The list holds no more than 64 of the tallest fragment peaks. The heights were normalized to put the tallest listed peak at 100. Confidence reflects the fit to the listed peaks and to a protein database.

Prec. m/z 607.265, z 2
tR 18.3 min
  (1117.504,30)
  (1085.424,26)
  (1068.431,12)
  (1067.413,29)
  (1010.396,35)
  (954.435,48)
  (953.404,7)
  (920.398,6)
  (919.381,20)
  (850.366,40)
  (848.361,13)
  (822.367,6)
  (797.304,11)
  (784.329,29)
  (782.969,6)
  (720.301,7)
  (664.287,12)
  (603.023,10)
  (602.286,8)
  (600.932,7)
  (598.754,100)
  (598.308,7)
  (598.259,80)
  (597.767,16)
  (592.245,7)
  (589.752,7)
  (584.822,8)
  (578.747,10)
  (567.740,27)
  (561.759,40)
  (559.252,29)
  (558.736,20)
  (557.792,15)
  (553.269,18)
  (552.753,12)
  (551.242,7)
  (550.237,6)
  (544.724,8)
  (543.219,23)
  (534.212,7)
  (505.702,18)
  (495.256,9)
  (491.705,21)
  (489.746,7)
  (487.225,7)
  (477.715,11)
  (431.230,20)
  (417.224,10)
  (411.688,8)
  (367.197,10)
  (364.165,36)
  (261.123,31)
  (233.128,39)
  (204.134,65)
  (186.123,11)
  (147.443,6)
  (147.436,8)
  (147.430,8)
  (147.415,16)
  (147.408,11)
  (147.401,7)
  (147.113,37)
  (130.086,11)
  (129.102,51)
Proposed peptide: PYRC[+57.0215]SWC[+57.0215]GK
ID confidence: firm, 99%
Modifications: carbamidomethylation on C4 and carbamidomethylation on C7 | Formula: C52H76N16O14S2 | Backbone bonds with an ion: 7 of 8
Matched peaks:
  (1117.504,30) n/a
  (1085.424,26) n/a
  (1068.431,12) n/a
  (1067.413,29) b8
  (1010.396,35) b7
  (954.435,48) n/a
  (953.404,7) y7
  (920.398,6) n/a
  (919.381,20) n/a
  (850.366,40) b6
  (848.361,13) n/a
  (822.367,6) a6
  (797.304,11) y6
  (784.329,29) n/a
  (782.969,6) n/a
  (720.301,7) n/a
  (664.287,12) b5
  (603.023,10) n/a
  (602.286,8) n/a
  (600.932,7) n/a
  (598.754,100) precursor-NH3 2+
  (598.308,7) n/a
  (598.259,80) precursor-H2O 2+
  (597.767,16) n/a
  (592.245,7) n/a
  (589.752,7) n/a
  (584.822,8) n/a
  (578.747,10) n/a
  (567.740,27) n/a
  (561.759,40) n/a
  (559.252,29) n/a
  (558.736,20) y8 2+
  (557.792,15) n/a
  (553.269,18) n/a
  (552.753,12) n/a
  (551.242,7) n/a
  (550.237,6) n/a
  (544.724,8) n/a
  (543.219,23) n/a
  (534.212,7) b8 2+
  (505.702,18) b7 2+
  (495.256,9) n/a
  (491.705,21) n/a
  (489.746,7) n/a
  (487.225,7) n/a
  (477.715,11) n/a
  (431.230,20) n/a
  (417.224,10) b3
  (411.688,8) n/a
  (367.197,10) n/a
  (364.165,36) y3
  (261.123,31) b2
  (233.128,39) a2
  (204.134,65) y2
  (186.123,11) y2-H2O
  (147.443,6) n/a
  (147.436,8) n/a
  (147.430,8) n/a
  (147.415,16) n/a
  (147.408,11) n/a
  (147.401,7) n/a
  (147.113,37) y1
  (130.086,11) y1-NH3
  (129.102,51) y1-H2O

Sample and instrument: Experimental condition: run type: standard. The spectra were recorded with HCD fragmentation. Source: synthetic peptides.